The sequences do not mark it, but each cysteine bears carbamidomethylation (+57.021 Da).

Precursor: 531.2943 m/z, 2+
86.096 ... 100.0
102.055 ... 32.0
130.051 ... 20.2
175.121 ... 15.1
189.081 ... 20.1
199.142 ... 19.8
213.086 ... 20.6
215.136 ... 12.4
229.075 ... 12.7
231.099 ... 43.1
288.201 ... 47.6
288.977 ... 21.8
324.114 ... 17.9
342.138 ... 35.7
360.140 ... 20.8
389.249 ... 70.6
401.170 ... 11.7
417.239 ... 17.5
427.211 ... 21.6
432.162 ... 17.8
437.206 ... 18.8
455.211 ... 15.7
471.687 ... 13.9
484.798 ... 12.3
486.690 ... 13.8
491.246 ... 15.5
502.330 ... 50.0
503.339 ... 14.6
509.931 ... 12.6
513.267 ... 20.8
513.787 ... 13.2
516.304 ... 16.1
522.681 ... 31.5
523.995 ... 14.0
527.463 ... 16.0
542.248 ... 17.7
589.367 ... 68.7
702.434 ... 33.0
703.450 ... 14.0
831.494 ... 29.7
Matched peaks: 86.096 = imm L/I | 102.055 = a1+ | 175.121 = y1+ | 213.086 = b2-H2O+ | 231.099 = b2+ | 288.201 = y2+ | 360.140 = b3+ | 389.249 = y3+ | 455.211 = b4-H2O+ | 502.330 = y4+ | 542.248 = b5-H2O+ | 589.367 = y5+ | 831.494 = y7+
Peptide call: ETELSLTLR, almost certain
Modified residues: none
Elemental formula: C45H80N12O17
Mass error: -2.3 ppm
Bonds covered: 7 of 8
Neutral mass: 1060.574 Da
Cleavage: one end was not made by the enzyme

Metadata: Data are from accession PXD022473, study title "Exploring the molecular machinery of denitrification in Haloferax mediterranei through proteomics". The origin of the sample is Haloferax mediterranei ATCC 33500. Experimental condition: strain: R-4 (ATCC 33500); material: membrane fraction (detergent micelles); genotype: wild type; treatment: anaerobic with 50 mM nitrate (denitrifying); time: 6 days anaerobic incubation; medium: 20% salt water with 0.5% yeast extract; extract: Triton X-100 solubilised membrane proteins; method: reversed-phase peptide LC, positive ESI QTOF, Auto MS/MS. Digestion of the proteins employed trypsin. Fragmentation method: CID.